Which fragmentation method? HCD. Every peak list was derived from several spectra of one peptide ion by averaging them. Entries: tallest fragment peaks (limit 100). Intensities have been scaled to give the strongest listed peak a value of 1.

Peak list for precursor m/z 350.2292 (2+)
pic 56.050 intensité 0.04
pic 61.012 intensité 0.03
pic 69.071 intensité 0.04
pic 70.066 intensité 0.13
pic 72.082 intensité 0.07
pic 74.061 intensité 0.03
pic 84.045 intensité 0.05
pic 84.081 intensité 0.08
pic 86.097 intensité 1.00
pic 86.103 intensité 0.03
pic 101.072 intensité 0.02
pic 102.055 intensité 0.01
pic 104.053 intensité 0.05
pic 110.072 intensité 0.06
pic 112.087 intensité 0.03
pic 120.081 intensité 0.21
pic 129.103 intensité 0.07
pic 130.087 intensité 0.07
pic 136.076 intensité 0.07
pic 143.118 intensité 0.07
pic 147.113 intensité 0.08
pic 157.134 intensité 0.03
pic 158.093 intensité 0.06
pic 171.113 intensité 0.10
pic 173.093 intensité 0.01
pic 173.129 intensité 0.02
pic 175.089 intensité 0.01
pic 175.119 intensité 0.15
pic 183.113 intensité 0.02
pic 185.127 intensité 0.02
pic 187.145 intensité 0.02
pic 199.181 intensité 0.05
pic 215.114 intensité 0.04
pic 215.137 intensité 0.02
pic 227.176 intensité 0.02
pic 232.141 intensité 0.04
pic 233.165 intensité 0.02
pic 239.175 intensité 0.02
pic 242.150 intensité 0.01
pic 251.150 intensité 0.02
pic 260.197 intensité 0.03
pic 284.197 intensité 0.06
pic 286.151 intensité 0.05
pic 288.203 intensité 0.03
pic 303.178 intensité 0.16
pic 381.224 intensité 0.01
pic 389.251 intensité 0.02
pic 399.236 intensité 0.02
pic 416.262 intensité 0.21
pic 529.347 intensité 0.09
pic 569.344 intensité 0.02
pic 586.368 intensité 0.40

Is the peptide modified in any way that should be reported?
Modifications to report: none.

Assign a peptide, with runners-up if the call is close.
IGLLAGR (99%)

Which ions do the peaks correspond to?
immonium L/I = 86.10, immonium R-NH3 = 112.09, a2 = 143.12, internal LA-CO = 157.13, y1-NH3 = 158.09, b2 = 171.11, y1 = 175.12, internal LA = 185.13, internal LL-CO = 199.18, y2-NH3 = 215.11, internal LL = 227.18, y2 = 232.14, internal LAG = 242.15, b3 = 284.20, y3-NH3 = 286.15, y3 = 303.18, y4-NH3 = 399.24, y4 = 416.26, y5 = 529.35, y6-NH3 = 569.34, y6 = 586.37

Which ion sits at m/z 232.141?
The m/z 232.141 peak is y2, meaning the last 2 residues (GR), charge 1+.

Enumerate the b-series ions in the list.
b2 and b3.

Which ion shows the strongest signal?
The peak at m/z 86.097 is the ion immonium L/I, which here means the immonium ion of leucine or isoleucine.